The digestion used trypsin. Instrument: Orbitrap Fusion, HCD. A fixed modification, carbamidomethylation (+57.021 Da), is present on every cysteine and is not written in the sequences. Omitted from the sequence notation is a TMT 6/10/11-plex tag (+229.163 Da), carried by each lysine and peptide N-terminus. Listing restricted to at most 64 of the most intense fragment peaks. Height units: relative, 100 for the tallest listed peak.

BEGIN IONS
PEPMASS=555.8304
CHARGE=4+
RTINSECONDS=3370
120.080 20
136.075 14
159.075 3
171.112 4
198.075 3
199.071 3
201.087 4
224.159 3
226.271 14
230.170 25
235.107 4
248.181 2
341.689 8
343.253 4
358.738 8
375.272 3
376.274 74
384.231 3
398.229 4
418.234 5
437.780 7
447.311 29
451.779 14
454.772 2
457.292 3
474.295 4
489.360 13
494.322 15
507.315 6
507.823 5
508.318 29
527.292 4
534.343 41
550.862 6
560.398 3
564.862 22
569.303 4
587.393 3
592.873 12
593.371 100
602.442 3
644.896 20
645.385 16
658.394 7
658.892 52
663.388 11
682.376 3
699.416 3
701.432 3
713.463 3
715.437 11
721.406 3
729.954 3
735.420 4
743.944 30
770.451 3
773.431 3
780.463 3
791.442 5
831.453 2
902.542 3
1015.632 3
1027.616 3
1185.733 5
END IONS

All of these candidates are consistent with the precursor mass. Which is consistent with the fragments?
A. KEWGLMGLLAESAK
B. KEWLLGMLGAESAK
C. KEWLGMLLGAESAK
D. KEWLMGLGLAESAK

KEWLLGMLGAESAK, listed as B.

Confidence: very strong
Peak labels: 159.075 -> internal SA, 171.112 -> internal LG, 201.087 -> internal AE, 224.159 -> y2^2, 230.170 -> tag ion, 358.738 -> b2^2, 376.274 -> y1, 447.311 -> y2, 451.779 -> b3^2, 508.318 -> b4^2, 534.343 -> y3, 564.862 -> b5^2, 593.371 -> b6^2, 658.892 -> b7^2, 663.388 -> y4, 715.437 -> b8^2, 743.944 -> b9^2, 770.451 -> b10-H2O^2, 773.431 -> y6-H2O, 791.442 -> y6, 902.542 -> b3, 1015.632 -> b4, 1185.733 -> b6